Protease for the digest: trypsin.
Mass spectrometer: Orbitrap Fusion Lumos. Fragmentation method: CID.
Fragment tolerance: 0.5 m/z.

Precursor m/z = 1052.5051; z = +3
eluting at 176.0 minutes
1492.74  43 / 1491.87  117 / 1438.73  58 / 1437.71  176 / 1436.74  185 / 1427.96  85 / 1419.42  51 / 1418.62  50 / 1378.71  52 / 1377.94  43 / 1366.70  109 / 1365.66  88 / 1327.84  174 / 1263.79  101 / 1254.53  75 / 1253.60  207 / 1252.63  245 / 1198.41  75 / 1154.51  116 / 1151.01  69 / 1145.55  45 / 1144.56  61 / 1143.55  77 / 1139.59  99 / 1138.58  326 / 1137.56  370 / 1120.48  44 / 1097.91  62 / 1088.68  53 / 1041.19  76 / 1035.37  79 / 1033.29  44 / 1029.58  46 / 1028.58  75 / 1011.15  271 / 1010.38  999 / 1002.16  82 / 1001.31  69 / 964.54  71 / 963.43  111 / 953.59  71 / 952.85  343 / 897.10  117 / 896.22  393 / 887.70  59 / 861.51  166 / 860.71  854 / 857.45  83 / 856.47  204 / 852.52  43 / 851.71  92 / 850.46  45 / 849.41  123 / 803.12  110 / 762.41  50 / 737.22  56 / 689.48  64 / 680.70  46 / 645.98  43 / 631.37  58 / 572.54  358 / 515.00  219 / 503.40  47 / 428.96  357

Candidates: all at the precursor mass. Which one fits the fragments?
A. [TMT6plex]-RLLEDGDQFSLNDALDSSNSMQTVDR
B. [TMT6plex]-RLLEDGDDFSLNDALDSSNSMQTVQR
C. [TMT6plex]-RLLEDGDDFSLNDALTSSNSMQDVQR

Choice B, [TMT6plex]-RLLEDGDDFSLNDALDSSNSMQTVQR.

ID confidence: secure
Labelled peaks:
b5^2+	428.96
y4	503.40
b7^2+	515.00
b8^2+	572.54
y5	631.37
b9^2+	645.98
b10^2+	689.48
y6	762.41
b12^2+	803.12
y7	849.41
y7 13C	850.46
b13-18^2+	851.71
b5	856.47
b5 13C	857.45
b13^2+	860.71
b14^2+	896.22
b15^2+	952.85
y8	963.43
y8 13C	964.54
b16^2+	1010.38
b7	1028.58
b7 13C	1029.58
y10-17	1120.48
y10	1137.56
y10 13C	1138.58
b8	1143.55
b8 13C	1144.56
b19^2+	1154.51
y11	1252.63
y11 13C	1253.60
y12	1365.66
y13	1436.74
y13 13C	1437.71